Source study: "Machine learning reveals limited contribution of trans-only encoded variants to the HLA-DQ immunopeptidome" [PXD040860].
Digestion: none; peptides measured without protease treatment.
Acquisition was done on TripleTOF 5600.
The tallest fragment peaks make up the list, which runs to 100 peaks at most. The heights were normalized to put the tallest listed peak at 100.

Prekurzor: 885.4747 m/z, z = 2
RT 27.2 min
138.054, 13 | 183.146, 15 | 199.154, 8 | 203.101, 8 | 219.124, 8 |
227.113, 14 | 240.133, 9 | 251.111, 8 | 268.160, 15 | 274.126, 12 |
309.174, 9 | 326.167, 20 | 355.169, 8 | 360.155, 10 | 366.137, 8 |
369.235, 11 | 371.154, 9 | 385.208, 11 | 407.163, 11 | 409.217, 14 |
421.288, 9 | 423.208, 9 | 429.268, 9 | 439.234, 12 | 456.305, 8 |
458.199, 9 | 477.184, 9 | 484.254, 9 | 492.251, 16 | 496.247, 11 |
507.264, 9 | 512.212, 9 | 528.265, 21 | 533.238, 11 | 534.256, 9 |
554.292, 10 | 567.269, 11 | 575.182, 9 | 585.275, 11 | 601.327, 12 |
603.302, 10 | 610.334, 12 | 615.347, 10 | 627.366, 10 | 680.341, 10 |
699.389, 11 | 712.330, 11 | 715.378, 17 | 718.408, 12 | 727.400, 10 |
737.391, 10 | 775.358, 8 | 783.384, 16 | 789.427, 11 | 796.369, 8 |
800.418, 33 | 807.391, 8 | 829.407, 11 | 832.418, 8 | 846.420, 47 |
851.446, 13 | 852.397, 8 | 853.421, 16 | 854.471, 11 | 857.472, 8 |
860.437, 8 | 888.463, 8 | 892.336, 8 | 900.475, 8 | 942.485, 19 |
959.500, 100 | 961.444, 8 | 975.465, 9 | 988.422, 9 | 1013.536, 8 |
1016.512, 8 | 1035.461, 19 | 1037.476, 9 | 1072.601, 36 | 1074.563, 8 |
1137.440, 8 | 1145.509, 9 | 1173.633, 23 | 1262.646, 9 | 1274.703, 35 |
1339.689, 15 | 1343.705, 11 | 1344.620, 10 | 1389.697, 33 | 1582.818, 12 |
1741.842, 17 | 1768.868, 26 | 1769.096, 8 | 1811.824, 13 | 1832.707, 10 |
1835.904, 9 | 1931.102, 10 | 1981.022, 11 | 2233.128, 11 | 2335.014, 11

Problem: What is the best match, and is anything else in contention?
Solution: AVPIDTTIIMNGRQIQ (confidence 90%)

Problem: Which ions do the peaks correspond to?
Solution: b3 (268.160); internal PID (326.167); internal TTII (429.268); internal PIDTT (528.265); y5 (601.327); y6 (715.378); y14++ (800.418); y7-NH3 (829.407); y7 (846.420); y8-NH3 (942.485); y8 (959.500); y9 (1072.601); y10 (1173.633); y11 (1274.703); y12 (1389.697); y14-NH3 (1582.818)